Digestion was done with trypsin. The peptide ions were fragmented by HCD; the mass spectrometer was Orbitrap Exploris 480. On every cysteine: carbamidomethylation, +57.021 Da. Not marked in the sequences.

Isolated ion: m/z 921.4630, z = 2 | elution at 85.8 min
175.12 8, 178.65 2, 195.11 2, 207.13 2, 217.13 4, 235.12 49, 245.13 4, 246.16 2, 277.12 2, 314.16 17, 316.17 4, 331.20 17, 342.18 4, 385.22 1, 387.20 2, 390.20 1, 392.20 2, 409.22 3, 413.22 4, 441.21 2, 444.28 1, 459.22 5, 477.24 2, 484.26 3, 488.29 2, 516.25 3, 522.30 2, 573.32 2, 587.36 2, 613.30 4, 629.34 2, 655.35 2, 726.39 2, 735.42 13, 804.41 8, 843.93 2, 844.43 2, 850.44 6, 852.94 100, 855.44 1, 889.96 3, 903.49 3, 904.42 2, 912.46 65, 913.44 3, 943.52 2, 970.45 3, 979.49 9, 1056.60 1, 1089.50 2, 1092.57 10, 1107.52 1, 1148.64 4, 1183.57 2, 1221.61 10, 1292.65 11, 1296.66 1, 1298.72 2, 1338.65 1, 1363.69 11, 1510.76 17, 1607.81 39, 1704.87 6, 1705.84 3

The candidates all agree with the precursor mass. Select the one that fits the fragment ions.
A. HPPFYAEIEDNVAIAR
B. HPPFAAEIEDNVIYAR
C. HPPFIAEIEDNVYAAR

The answer is B. Tally of matched b and y ions: 9 for A, 18 for B and 9 for C.

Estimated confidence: 99%
Fragment annotation:
  175.12 y1
  195.11 internal PP
  207.13 a2
  217.13 internal PF-CO
  235.12 b2
  245.13 internal PF
  246.16 y2
  314.16 b3-H2O
  316.17 internal PFA
  342.18 internal PPF
  387.20 internal PFAA
  392.20 y3-NH3
  409.22 y3
  413.22 internal PPFA
  484.26 internal PPFAA
  516.25 internal PFAAE
  522.30 y4
  613.30 internal PPFAAE
  735.42 y6
  804.41 y14^2
  843.93 y15-H2O^2
  844.43 y15-NH3^2
  850.44 y7
  852.94 y15^2
  912.46 p-H2O^2
  979.49 y8
  1089.50 b10-H2O
  1092.57 y9
  1107.52 b10
  1221.61 y10
  1292.65 y11
  1363.69 y12
  1510.76 y13
  1607.81 y14
  1704.87 y15